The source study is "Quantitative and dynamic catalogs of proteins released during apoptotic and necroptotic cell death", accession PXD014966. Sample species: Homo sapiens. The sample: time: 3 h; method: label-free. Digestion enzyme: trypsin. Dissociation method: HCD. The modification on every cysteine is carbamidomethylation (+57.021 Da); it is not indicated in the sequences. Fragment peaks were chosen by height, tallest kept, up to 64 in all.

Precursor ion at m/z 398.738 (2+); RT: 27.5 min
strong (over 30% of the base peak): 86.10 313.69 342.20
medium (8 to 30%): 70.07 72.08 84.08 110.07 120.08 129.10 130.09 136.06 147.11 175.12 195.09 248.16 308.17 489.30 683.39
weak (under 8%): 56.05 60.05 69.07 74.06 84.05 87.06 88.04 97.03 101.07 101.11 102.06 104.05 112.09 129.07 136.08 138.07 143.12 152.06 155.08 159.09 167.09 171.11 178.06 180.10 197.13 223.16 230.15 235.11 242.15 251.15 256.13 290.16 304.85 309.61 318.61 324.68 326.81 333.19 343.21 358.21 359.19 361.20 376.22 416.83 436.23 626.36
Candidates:
1. IGHLQTK [0.99]
Chemical formula: C35H61N11O10
Matched intensity: 73%
Backbone bonds with an ion: 6 of 6
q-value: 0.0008
Protein: Isocitrate dehydrogenase [NAD] subunit beta, mitochondrial (IDH3B, O43837)
Residues: 377-383
Residues whose order the peaks leave open: none
Marked peaks:
y1 147.11
y2 248.16
y3 376.22
y4 489.30
y5 626.36
y5(2+) 313.69
y6 683.39
y6(2+) 342.20
b2 171.11
b3 308.17
y1-H2O 129.10
y1-NH3 130.09
y2-H2O 230.15
y3-H2O 358.21
y3-NH3 359.19
y6-H2O(2+) 333.19
b3-H2O 290.16
a2 143.12
internal GH-CO 167.09
internal GH 195.09
internal HL-CO 223.16
internal LQ 242.15
internal HL 251.15
internal GHLQ 436.23
imm T 74.06
imm Q-NH3 84.05
imm K-NH3 84.08
imm L/I 86.10
imm Q 101.07
imm K 101.11
imm H 110.07